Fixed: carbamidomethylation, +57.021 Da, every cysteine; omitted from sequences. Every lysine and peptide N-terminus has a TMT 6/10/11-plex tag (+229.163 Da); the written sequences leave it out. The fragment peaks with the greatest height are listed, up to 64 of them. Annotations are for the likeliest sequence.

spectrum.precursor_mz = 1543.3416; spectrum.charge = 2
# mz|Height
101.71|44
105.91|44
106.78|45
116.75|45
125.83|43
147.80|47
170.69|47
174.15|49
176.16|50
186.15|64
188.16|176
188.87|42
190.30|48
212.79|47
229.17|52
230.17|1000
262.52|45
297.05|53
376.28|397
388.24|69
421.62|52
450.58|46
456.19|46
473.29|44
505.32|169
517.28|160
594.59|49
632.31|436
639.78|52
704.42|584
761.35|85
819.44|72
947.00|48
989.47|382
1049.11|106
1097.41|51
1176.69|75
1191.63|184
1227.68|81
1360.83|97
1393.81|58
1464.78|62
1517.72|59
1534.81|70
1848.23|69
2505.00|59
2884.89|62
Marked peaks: 230.17 = cleaved tag, 376.28 = y1, 388.24 = b2, 473.29 = int DK, 505.32 = y2, 517.28 = b3, 632.31 = b4, 704.42 = y4, 761.35 = b5, 819.44 = y5, 989.47 = b7, 1049.11 = y12^2, 1176.69 = y6, 1191.63 = b15^2, 1227.68 = y15^2, 1360.83 = y8, 1534.81 = prec-NH3^2
Putative peptide: GTEDELDKYSEALKDAQEK (confidence 0.99)
PTMs: only the fixed ones
Mass error: +1.6 ppm
Share of listed intensity explained: 71%
Neutral mass: 3084.669 Da
Residues the ladder does not order: G1-T2, L6-D7, K8-E11, A12-L13, A16-Q17

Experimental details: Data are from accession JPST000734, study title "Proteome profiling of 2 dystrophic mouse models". The sample originates from Mus musculus. Proteins were subjected to digestion with trypsin. The spectra come from Q Exactive, and fragmentation was by HCD.